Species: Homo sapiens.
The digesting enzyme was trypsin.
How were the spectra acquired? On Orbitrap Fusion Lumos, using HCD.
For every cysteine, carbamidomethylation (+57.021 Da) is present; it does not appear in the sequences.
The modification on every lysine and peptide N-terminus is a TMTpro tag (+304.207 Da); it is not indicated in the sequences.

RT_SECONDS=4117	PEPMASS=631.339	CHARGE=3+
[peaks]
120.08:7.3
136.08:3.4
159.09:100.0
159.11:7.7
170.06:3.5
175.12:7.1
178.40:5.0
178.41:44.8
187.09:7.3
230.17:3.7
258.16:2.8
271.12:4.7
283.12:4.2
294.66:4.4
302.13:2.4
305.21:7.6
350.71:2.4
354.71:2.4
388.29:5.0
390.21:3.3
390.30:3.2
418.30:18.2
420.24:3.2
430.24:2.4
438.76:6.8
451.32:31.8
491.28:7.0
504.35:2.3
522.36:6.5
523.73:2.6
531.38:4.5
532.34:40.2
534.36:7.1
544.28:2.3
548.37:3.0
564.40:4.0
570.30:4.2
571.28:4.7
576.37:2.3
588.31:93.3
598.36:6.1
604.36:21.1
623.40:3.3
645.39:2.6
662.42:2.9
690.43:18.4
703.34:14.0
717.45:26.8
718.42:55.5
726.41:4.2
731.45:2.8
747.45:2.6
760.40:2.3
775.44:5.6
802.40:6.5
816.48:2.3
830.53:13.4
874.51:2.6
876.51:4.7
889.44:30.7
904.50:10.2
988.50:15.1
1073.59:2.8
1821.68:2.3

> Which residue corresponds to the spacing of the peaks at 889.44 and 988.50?
The interval measures 99.06 and matches valine (V), residue mass 99.07.

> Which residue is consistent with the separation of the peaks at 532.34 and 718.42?
The separation is 186.08, consistent with tryptophan (W) at residue mass 186.08.

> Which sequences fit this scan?
LNWWVSVDPTSQR 99%

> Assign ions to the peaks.
imm W 159.09
y1 175.12
y5++ 294.66
internal SVD 302.13
intact tag 305.21
y3 390.21
a1 390.30
b1 418.30
a2 504.35
b2 532.34
y5-H2O 570.30
y5-NH3 571.28
y5 588.31
a3 690.43
y6 703.34
b3 718.42
y7 802.40
a4 876.51
y8 889.44
b4 904.50
y9 988.50

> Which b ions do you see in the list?
b1, b2, b3 and b4.

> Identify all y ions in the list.
y1, y3, y5, y6, y7, y8 and y9.